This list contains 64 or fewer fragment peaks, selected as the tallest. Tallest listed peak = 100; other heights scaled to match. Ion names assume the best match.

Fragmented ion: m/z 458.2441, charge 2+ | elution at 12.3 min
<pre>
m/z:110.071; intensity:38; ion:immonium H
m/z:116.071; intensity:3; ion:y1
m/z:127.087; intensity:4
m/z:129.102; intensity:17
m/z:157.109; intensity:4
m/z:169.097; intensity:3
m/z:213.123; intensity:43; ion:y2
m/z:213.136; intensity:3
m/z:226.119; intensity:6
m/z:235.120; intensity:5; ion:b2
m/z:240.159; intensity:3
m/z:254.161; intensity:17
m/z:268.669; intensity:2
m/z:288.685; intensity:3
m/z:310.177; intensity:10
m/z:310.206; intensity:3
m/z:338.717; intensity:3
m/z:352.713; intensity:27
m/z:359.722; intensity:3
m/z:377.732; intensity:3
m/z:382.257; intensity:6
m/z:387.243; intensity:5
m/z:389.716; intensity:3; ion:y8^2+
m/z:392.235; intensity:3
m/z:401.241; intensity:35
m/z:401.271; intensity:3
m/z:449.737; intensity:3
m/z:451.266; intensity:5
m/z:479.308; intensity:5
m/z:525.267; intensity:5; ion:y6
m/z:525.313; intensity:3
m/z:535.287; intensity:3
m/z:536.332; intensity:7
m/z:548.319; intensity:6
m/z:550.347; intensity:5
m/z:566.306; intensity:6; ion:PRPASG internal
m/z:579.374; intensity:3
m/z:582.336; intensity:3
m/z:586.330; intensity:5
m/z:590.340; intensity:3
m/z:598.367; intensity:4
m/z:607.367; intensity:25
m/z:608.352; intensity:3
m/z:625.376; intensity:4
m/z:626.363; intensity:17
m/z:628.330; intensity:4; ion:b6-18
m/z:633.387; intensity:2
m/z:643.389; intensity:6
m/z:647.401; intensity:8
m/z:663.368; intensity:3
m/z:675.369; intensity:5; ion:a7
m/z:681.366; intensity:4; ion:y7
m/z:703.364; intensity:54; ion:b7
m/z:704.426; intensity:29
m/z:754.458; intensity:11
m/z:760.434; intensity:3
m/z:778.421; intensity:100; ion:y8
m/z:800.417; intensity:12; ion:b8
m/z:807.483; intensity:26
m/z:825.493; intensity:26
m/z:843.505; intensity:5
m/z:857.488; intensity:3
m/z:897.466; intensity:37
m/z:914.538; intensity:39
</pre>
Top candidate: HPRPASGPP
Certainty: 0.98
Other candidates: n/a
Modified residues: none
Formula: C40H62N14O11
Monoisotopic mass: 914.4722 Da
Share of listed intensity explained: 38%
Species: Homo sapiens
Another precursor seems to contribute: RPKPAGPPP, charge 2, m/z 458.77; its peaks: b2 254.161, y3 310.177, b3 382.257, b4 479.308, y6 535.287, b5 550.347, b6 607.367, b7 704.426, y8 760.434

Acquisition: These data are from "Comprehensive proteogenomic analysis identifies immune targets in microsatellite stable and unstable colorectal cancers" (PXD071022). Species: Homo sapiens. Conditions of this sample: material: primary tumor tissue (colon); clinical group: colorectal adenocarcinoma; extract: HLA class I peptides (W6/32 immunoprecipitation). No digest: the peptides were measured without adding a protease. These spectra were measured on Orbitrap Ascend.